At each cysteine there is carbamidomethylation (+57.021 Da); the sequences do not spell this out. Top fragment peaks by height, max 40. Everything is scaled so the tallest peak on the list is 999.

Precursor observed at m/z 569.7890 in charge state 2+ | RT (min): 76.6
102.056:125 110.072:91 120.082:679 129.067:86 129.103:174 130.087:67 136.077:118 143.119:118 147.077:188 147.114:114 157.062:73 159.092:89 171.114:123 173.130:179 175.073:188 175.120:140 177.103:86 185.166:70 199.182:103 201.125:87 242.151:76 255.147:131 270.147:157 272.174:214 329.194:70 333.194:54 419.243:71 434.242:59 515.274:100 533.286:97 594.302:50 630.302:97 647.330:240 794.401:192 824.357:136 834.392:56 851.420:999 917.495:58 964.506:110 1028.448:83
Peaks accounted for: 120.082 = immonium F | 143.119 = int IG-CO | 147.077 = a2 | 157.062 = b2-H2O | 171.114 = int IG | 173.130 = int SI-CO | 175.073 = b2 | 175.120 = y1 | 201.125 = int SI | 255.147 = y2-NH3 | 270.147 = b3-H2O | 272.174 = y2 | 419.243 = y3 | 515.274 = y4-H2O | 533.286 = y4 | 630.302 = y5-NH3 | 647.330 = y5 | 794.401 = y6 | 834.392 = y7-NH3 | 851.420 = y7 | 964.506 = y8
Likeliest peptide: SSIGFNNFPR
Match probability: 99%
Alternatives: none
Modified residues: none
Matched intensity: 71%
Bond coverage: 8 of 9
Measured neutral mass: 1137.563 Da
Order taken from the database: none

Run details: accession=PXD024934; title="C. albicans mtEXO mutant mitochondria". The sample material stems from Candida albicans. The protease here was trypsin. The instrument was LTQ Orbitrap Elite, and the fragmentation method was HCD.